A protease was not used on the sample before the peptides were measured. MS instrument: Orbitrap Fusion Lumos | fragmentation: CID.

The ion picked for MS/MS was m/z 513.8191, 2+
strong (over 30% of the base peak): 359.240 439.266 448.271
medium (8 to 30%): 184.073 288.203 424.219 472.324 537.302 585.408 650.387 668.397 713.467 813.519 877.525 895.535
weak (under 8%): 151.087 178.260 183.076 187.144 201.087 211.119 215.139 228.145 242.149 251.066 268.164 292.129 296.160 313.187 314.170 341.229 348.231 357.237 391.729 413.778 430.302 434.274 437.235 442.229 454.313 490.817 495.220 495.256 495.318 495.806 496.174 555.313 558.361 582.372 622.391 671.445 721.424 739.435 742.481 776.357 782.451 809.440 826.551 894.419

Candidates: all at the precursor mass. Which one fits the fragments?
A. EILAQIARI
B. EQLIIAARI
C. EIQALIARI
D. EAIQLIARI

D; EAIQLIARI. Matching b and y ions: 8 for A, 6 for B, 10 for C and 16 for D.

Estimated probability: 99%
Interpreted peaks: b8^2 at 448.271; y3 at 359.240; b8-H2O^2 at 439.266; y4 at 472.324; b5-H2O at 537.302; b6-H2O at 650.387; y5 at 585.408; y6 at 713.467; y2 at 288.203; b4-H2O at 424.219; b8 at 895.535; b8-H2O at 877.525; b6 at 668.397; y7^2 at 413.778; b5 at 555.313; b7-H2O at 721.424; b7 at 739.435; AR internal at 228.145; y3-H2O at 341.229; IQ internal at 242.149; b3-H2O at 296.160; y4-H2O at 454.313; b4 at 442.229; b3 at 314.170; y6^2 at 357.237; y7 at 826.551; b2 at 201.087; b2-H2O at 183.076; AIQ internal at 313.187